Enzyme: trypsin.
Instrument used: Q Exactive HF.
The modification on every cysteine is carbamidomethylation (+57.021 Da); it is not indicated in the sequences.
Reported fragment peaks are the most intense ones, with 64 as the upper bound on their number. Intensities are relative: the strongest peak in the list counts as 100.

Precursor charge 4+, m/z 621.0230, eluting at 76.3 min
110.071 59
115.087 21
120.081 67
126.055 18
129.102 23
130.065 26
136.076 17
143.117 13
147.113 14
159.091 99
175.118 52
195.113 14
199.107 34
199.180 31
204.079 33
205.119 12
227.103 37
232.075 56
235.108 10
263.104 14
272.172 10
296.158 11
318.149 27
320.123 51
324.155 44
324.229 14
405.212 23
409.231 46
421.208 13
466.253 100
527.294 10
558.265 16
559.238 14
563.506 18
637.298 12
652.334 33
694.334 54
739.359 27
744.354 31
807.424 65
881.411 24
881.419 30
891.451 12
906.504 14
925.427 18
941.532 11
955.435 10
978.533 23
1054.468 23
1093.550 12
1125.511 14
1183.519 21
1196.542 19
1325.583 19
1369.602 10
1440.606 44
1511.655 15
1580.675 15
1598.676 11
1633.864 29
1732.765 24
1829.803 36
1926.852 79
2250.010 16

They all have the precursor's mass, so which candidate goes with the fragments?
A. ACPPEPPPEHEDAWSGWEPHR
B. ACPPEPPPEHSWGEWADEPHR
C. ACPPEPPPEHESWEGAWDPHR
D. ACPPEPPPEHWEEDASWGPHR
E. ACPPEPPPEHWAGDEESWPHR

D fits best.

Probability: 99%
Fragment assignments: 110.071 = Imm-H; 159.091 = Imm-W; 175.118 = y(1); 195.113 = internal PP; 199.107 = internal PE-CO; 204.079 = a(2); 205.119 = y(3)++; 227.103 = internal PE; 232.075 = b(2); 324.155 = internal PPE; 409.231 = y(3); 421.208 = internal PPEP; 466.253 = y(4); 558.265 = internal PPPEH; 652.334 = y(5); 739.359 = y(6); 925.427 = y(8); 955.435 = y(16)-NH3++; 1054.468 = y(9); 1125.511 = y(19)++; 1183.519 = y(10); 1369.602 = y(11); 1732.765 = y(14); 1829.803 = y(15); 1926.852 = y(16); 2250.010 = y(19)